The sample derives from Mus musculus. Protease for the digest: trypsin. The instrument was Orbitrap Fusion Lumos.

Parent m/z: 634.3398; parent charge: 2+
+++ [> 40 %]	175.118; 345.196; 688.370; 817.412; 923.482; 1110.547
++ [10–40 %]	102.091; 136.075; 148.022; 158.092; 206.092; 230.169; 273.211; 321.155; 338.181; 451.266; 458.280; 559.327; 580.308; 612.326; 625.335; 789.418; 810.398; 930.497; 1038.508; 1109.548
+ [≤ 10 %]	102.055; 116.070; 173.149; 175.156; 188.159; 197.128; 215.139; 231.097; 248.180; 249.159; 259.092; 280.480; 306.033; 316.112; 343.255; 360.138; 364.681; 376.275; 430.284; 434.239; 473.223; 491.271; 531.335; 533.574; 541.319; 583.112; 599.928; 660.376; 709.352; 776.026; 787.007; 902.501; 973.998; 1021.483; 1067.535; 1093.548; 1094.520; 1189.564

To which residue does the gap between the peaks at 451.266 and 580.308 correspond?
The two peaks differ by 129.042; this matches glutamate (E), residue mass 129.043.

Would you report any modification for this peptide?
Yes, this peptide carries a TMT 6/10/11-plex tag on the N-terminus.

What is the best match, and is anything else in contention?
[TMT6plex]-DLTEELYR
Confidence: very high, 99%

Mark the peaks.
175.12: y1
338.18: y2
451.27: y3
580.31: y4
709.35: y5
810.40: y6
923.48: y7
345.20: b1
458.28: b2
559.33: b3
688.37: b4
817.41: b5
930.50: b6
158.09: y1-NH3
321.16: y2-NH3
434.24: y3-NH3
541.32: b3-H2O
430.28: a2
531.34: a3
660.38: a4
789.42: a5
902.50: a6
625.34: parent-H2O^2+
197.13: internal-LT-H2O
215.14: internal-LT
231.10: internal-TE
259.09: internal-EE
360.14: internal-TEE
473.22: internal-LTEE
102.06: immonium E
136.08: immonium Y
230.17: tag ion

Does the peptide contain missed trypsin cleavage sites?
Count: 0.